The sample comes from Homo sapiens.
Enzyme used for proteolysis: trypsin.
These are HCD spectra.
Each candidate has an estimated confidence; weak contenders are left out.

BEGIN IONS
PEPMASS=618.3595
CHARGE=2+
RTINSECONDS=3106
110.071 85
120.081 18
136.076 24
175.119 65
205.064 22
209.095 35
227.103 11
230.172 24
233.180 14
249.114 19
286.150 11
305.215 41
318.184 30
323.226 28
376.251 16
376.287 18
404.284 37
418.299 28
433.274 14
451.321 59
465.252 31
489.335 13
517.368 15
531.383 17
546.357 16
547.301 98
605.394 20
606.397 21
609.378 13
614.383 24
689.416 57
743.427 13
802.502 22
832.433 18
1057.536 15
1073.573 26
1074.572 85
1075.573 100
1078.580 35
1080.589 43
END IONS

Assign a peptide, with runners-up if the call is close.
(tmtpro)-VIGDLMQR, almost certain, 99%

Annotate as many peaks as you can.
175.12	y1
286.15	y2-NH3
305.22	whole tag
376.29	a1
404.28	b1
517.37	b2
547.30	y4
689.42	b4
802.50	b5
832.43	y7

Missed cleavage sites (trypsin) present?
No, none.

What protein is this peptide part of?
FHF complex subunit HOOK-interacting protein 2B (FHIP2B, Q86V87), residues 665 to 672.

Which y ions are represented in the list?
y1, y4 and y7.

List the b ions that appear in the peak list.
b1, b2, b4 and b5.